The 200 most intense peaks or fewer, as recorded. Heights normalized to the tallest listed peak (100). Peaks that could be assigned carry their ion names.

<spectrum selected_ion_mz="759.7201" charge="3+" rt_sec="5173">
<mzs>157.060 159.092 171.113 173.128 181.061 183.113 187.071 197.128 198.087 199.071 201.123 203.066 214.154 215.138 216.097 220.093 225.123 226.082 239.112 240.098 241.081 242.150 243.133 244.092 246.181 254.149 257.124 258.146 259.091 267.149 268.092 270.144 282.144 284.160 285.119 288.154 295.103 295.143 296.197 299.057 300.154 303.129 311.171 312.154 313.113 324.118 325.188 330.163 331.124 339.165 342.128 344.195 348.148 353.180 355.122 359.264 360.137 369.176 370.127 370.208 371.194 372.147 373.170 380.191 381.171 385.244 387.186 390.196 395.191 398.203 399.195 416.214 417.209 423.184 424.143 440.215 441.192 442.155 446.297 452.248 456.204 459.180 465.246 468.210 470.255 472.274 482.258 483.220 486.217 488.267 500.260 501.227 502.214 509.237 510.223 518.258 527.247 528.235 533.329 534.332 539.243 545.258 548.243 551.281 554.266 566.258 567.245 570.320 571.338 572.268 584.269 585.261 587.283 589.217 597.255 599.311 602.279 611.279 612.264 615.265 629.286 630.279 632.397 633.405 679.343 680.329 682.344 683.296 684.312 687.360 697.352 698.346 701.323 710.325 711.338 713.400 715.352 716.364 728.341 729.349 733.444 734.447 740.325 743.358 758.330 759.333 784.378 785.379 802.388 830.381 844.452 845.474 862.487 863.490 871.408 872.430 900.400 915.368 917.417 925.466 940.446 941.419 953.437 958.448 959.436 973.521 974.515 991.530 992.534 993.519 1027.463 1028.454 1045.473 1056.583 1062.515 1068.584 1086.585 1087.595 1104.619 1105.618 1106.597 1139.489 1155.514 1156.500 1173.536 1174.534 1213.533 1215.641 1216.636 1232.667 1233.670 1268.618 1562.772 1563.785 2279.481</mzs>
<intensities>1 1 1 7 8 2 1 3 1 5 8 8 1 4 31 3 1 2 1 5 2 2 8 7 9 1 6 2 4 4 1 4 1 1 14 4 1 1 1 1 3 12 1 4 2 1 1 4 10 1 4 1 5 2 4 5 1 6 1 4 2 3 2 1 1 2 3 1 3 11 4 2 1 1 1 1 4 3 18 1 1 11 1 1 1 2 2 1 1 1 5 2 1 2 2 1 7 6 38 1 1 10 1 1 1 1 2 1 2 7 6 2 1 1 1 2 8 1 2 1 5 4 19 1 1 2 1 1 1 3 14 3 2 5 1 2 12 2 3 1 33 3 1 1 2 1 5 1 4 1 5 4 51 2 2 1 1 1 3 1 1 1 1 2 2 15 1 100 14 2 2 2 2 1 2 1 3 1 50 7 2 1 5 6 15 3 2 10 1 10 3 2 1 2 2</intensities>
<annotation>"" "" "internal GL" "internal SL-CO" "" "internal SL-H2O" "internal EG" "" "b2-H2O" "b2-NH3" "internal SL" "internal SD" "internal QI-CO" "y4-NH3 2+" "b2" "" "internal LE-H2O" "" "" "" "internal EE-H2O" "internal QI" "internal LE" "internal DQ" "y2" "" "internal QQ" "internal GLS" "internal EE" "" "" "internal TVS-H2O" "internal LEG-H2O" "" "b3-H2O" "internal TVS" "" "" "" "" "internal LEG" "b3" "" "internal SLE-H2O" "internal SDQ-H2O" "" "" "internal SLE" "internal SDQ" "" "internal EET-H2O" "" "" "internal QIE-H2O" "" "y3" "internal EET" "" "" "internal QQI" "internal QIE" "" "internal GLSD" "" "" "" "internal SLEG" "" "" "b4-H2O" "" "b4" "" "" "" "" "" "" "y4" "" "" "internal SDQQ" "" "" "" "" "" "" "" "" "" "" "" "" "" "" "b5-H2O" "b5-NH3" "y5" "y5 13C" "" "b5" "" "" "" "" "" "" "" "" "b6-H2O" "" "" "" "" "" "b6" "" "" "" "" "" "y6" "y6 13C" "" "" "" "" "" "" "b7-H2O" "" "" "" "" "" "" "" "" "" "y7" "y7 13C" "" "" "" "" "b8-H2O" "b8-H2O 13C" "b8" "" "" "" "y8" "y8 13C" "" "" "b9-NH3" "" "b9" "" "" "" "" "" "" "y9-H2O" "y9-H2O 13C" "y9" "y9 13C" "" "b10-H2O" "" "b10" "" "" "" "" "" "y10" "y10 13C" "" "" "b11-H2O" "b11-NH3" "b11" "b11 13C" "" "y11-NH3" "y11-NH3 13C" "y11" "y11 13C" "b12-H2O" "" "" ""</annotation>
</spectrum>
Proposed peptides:
- SQSLEGLSDQQIEETVSSLVK - very strong, 99%
Formula: C95H161N25O39
Share of listed intensity explained: 74%
Backbone bonds with an ion: 17 of 20
Source protein: Ribosomal protein/NADH dehydrogenase domain-containing protein (SMACR_02885, A0A8S8ZLF0)
Position in protein: 71-91
Protein's organism: Sordaria macrospora
Observed mass: 2276.138 Da

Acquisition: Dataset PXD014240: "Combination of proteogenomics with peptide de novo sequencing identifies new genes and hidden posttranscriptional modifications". The sample was sourced from Sordaria macrospora. Sample details: strain: R19027 (wild type); genotype: wild type; genome: PRJNA391581; material: mycelium; time: 7 days; medium: BMM liquid medium; method: trypsin digestion, pH 8. Peptides were produced with trypsin as the protease.